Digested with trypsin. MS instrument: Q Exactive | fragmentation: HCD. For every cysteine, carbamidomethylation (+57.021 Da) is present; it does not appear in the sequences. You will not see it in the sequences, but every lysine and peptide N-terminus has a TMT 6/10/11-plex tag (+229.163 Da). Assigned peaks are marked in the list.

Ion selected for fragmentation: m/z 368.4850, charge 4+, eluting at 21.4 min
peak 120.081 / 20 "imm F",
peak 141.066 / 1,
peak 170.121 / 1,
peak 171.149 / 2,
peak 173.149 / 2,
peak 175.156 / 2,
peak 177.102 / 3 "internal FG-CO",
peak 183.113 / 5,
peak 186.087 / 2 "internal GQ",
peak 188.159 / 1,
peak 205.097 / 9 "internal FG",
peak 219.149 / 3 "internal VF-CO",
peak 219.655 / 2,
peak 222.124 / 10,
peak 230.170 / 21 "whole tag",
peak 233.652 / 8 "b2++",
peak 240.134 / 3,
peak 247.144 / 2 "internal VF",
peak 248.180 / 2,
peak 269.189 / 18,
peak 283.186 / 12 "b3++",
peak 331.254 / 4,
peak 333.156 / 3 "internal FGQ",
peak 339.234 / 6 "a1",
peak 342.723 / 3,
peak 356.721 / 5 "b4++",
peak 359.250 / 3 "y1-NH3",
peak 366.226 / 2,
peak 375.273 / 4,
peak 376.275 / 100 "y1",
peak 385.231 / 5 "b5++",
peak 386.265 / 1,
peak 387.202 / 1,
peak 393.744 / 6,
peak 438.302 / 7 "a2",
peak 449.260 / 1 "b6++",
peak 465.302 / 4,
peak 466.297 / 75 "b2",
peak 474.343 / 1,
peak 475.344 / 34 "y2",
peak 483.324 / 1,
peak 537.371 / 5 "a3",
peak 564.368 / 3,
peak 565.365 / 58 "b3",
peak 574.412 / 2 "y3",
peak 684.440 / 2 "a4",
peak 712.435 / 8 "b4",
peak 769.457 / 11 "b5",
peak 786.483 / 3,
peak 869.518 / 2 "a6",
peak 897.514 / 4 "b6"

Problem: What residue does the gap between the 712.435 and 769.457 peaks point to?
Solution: The separation is 57.022, consistent with glycine (G) at residue mass 57.021.

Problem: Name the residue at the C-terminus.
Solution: K, lysine.

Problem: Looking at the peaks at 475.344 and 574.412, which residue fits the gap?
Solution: They sit 99.068 apart, and that matches valine (V) (residue mass 99.068).

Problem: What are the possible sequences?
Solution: HVVFGQVVK (prob. 0.99)

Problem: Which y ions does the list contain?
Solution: y1, y2 and y3.

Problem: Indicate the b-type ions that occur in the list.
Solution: b2, b3, b4, b5 and b6.

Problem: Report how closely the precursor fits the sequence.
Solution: The computed m/z is 368.4854; the error is therefore -1.0 ppm.